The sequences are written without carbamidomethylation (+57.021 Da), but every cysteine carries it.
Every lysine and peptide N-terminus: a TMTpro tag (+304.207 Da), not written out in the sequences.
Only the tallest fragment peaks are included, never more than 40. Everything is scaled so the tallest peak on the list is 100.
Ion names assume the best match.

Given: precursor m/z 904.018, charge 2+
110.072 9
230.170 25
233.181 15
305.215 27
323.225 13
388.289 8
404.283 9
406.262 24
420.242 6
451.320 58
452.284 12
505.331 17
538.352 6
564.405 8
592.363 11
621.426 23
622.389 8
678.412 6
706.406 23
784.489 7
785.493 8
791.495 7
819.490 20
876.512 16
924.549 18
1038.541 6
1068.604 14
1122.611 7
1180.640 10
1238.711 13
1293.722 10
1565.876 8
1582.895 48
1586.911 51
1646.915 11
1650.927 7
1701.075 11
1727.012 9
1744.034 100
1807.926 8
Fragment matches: 451.320 (y1), 564.405 (y2), 621.426 (y3), 784.489 (y4), 406.262 (b1), 505.331 (b2), 592.363 (b3), 706.406 (b4), 819.490 (b5), 876.512 (b6), 924.549 (y6-CH4SO), 1238.711 (y9-CH4SO), 1122.611 (b8-CH4SO), 678.412 (a4), 791.495 (a5), 305.215 (tag ion)
Top hit: TVSNLGM[+15.9949]YGIK [0.99]
Theoretical neutral mass: 1806.0207 Da
Explained intensity: 41%
Backbone bonds with an ion: 10 of 10
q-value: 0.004
Termini: one end was not made by the enzyme
Order not fixed by the main ion series: none

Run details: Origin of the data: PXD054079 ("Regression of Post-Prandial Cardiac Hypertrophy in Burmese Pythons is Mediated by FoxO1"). Source organism: Python bivittatus. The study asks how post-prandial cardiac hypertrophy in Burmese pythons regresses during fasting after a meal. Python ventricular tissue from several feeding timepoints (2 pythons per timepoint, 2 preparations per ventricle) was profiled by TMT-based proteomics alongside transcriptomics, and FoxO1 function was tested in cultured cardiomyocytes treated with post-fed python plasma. Experimental condition: material: heart ventricle tissue; mixed: pooled feeding timepoints (TMT multiplex). Proteins were digested with trypsin. Data were collected on Q Exactive HF-X. Fragment m/z values are singly charged equivalents where a charge could be assigned, and as recorded otherwise.